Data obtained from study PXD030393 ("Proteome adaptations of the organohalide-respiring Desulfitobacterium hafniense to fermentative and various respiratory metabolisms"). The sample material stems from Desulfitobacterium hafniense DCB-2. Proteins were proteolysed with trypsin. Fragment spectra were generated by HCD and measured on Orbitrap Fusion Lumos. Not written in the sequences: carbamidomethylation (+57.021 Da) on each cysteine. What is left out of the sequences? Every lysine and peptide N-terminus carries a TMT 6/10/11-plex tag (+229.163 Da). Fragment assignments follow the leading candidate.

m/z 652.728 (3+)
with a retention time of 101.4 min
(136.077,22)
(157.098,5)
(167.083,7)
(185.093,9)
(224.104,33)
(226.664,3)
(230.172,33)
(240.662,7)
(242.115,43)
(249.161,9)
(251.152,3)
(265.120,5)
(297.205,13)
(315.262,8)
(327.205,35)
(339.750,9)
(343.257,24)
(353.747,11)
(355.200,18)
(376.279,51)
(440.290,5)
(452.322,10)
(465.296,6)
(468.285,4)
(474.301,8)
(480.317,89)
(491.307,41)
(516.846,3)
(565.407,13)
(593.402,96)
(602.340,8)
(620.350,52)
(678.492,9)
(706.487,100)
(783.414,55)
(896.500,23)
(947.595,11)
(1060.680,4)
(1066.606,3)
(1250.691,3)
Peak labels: 136.08: imm(Y), 157.10: int PS-CO, 167.08: int PS-H2O, 185.09: int PS, 224.10: int PSG-H2O, 230.17: intact tag, 240.66: b2²⁺, 242.12: int PSG, 251.15: int HL, 297.21: b3²⁺, 315.26: a1, 343.26: b1, 353.75: b4²⁺, 355.20: int IPSG, 376.28: y1, 452.32: a2, 465.30: b7-H2O²⁺, 468.29: int PSGIL, 474.30: b7²⁺, 480.32: b2, 491.31: y2, 565.41: a3, 593.40: b3, 602.34: y3-H2O, 620.35: y3, 678.49: a4, 706.49: b4, 783.41: y4, 896.50: y5, 947.60: b7, 1060.68: b8, 1066.61: y7, 1250.69: y9
First choice: LHLIPSGILYEDK
Reliability: 0.99
Chemical formula: C86[13C]8H152N18[15N]2O24
Calculated monoisotopic mass: 1955.1497 Da
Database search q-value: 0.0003
Source protein: Adenylosuccinate synthetase (purA, B8G0I5)
Organism: Desulfitobacterium hafniense